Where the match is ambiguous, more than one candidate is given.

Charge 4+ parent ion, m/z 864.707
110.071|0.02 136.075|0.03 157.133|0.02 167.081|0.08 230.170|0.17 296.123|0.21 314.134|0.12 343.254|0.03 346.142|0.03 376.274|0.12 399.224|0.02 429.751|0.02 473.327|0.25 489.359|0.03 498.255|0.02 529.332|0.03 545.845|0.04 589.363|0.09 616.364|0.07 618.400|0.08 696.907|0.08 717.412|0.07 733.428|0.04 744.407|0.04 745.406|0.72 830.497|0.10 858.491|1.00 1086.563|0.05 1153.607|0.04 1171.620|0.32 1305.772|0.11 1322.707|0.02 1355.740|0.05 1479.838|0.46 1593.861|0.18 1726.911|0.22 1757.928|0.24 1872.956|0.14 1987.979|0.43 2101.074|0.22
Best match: [TMT6plex]-LWSEIPSEIAIDDYDSSGASK[TMT6plex]DEIK[TMT6plex]
Chance of being right: 0.99
Chemical formula: C145[13C]12H246N31[15N]3O52
Monoisotopic mass: 3454.7964 Da
Intensity explained: 85%
Cleavages seen: 20 of 24
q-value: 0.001
Protein: Inositol 1,4,5-trisphosphate-gated calcium channel ITPR1 (ITPR1, Q14643)
Precursor neutral mass: 3454.799 Da
Ions assigned: 858.491 b5, 745.406 b4, 1479.838 y10, 1987.979 y14, 1171.620 b8, 1757.928 y12, 2101.074 y15, 296.123 int(PSE-18), 230.170 intact tag, 1872.956 y13, 314.134 int(PSE), 376.274 y1, 1305.772 y8, 830.497 a5, 589.363 y6^2, 618.400 y3, 696.907 y9^2, 717.412 a4, 616.364 b3, 1355.740 b10, 1086.563 y16^2, 545.845 y5^2, 733.428 y4, 1153.607 b8-18, 136.075 imm(Y), 529.332 b2, 343.254 b1, 489.359 y2, 498.255 int(PSEIA)

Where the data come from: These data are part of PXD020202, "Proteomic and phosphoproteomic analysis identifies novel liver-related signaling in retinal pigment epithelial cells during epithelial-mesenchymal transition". organism=Homo sapiens. Conditions of this sample: strain: hiPSC-derived retinal pigment epithelium (from IMR-90 fibroblast iPSCs); material: cells. The peptides result from digestion with trypsin. Analysis was carried out on Q Exactive. The peak lists were processed by MaxQuant, which moves fragments of known charge to their 1+ m/z.